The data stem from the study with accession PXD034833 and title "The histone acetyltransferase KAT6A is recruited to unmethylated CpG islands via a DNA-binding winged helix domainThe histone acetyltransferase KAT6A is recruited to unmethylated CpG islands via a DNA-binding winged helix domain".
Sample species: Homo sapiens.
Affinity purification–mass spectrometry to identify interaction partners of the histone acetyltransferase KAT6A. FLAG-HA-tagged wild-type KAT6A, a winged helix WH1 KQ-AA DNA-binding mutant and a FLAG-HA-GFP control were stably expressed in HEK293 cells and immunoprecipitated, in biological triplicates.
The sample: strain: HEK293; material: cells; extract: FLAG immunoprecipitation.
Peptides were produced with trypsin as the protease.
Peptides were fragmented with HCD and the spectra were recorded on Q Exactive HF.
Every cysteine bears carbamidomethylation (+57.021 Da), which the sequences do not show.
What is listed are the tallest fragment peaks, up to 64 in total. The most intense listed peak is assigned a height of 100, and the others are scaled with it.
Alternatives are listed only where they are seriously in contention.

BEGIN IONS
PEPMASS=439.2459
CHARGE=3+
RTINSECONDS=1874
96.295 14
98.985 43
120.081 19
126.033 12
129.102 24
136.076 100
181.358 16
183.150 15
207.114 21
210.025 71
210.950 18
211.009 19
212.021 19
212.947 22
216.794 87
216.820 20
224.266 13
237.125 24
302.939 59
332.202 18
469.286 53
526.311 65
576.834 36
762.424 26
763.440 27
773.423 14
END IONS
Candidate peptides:
- YTNPIGRPKNR: probable, 90%
Mods: none; Explained intensity: 32%; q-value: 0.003; Species: Homo sapiens; Measured neutral mass: 1314.716 Da
Fragment assignments:
immonium Y	136.076
y9++	526.311
y8++	469.286
y10++	576.834
a2	237.125